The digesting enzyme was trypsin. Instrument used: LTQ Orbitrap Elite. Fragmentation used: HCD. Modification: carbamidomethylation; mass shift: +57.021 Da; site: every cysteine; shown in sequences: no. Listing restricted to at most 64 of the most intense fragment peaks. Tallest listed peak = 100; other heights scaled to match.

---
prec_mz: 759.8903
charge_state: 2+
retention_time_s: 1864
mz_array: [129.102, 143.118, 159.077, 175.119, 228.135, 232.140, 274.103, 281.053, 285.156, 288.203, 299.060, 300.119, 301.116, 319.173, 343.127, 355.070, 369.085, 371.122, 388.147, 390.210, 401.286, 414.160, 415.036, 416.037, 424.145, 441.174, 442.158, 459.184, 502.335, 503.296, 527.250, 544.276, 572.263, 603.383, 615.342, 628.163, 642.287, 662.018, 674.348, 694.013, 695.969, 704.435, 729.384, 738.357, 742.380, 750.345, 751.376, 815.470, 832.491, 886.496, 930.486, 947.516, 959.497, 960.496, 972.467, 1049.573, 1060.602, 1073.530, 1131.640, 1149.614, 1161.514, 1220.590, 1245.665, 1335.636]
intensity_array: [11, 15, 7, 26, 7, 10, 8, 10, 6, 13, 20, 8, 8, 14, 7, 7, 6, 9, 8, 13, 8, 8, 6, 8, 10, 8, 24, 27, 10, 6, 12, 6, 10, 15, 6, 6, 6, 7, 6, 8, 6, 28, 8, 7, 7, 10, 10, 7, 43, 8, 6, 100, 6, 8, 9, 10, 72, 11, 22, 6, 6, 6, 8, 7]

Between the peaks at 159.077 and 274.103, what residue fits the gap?
Difference 115.026, in line with aspartate (D) (residue mass 115.027).

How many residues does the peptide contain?
It contains 14 residues.

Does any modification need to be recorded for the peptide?
No, none to report.

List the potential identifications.
TGDNALDQTTTIIR (99%)

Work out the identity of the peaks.
- 175.119: y1
- 288.203: y2
- 401.286: y3
- 502.335: y4
- 603.383: y5
- 704.435: y6
- 832.491: y7
- 947.516: y8
- 1060.602: y9
- 1131.640: y10
- 159.077: b2
- 274.103: b3
- 388.147: b4
- 459.184: b5
- 572.263: b6
- 815.470: y7-NH3
- 930.486: y8-NH3
- 371.122: b4-NH3
- 441.174: b5-H2O
- 442.158: b5-NH3
- 544.276: a6
- 751.376: precursor-NH3++
- 301.116: int(DNA)

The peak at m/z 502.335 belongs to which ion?
m/z 502.335 corresponds to y4, i.e. the last 4 residues (TIIR), charge 1+.

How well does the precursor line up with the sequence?
The calculated m/z equals 759.8916; accordingly, the error equals -1.6 ppm.

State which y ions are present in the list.
y1, y2, y3, y4, y5, y6, y7, y8, y9 and y10.

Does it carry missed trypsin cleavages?
None present.